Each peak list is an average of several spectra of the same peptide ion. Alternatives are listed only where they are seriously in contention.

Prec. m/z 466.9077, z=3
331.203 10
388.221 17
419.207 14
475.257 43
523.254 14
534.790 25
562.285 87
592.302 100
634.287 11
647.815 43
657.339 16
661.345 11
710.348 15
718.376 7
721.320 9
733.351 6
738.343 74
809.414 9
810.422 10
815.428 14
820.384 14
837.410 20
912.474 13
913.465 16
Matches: {"SQDRPPGVSSGGVR": 0.99}
PTMs: none; Chemical formula: C56H95N21O21; Theoretical neutral mass: 1397.7011 Da; Order taken from the database: S1-Q2, G12-R14
Fragment assignments:
331.203	y3
388.221	y4
419.207	b8^2+
475.257	y5
534.790	y11^2+
562.285	y6
592.302	y12^2+
647.815	y13-17^2+
661.345	y7
710.348	a7
718.376	y8
721.320	b7-17
738.343	b7
809.414	a8
815.428	y9
820.384	b8-17
837.410	b8
912.474	y10

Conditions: Material from Zea mays was analysed. Fragmentation method: CID.